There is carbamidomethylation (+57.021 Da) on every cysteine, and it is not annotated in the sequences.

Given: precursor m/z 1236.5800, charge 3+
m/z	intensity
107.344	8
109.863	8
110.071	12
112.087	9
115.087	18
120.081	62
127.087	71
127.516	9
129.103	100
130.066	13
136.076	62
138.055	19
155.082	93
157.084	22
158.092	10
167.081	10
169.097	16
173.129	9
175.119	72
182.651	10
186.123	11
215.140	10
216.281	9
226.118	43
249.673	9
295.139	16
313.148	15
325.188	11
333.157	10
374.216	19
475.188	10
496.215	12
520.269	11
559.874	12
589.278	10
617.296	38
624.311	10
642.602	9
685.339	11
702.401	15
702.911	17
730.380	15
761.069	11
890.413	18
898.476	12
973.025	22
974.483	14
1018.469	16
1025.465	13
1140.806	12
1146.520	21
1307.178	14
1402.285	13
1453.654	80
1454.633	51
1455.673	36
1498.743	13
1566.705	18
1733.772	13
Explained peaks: y1 +R (175.119), y3 +AQ (374.216), y5 +NE (617.296), y6 +I (730.380), y7 +C (890.413), y8 +Q (1018.469), y9 +Q (1146.520), y12 +GSY (1453.654), y13 +I (1566.705), b2 +GP (155.082), b3 +A (226.118), b4 +S (313.148), y1-NH3 (158.092), b4-H2O (295.139), b7-H2O (496.215), a2 (127.087), internal PA (169.097), internal NAF (333.157), Imm-R-NH3 (112.087), Imm-F (120.081), Imm-Y (136.076)
Interpretation: GPASGGSGEVDELFDVKNAFYIGSYQQCINEAQR picked at isotope +1 (very likely, 85%)
PTMs: only the fixed ones
Bonds covered: 12 of 33
Protein: Coatomer subunit epsilon (COPE, O14579)
Location: 7-40

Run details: Sample species: Homo sapiens. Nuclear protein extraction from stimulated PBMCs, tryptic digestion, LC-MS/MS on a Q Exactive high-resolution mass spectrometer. Recorded for this sample: material: peripheral blood mononuclear cells; treatment: inflammatory stimulation; extract: nuclear proteins; method: Q Exactive LC-MS/MS. MS/MS fragmentation: HCD.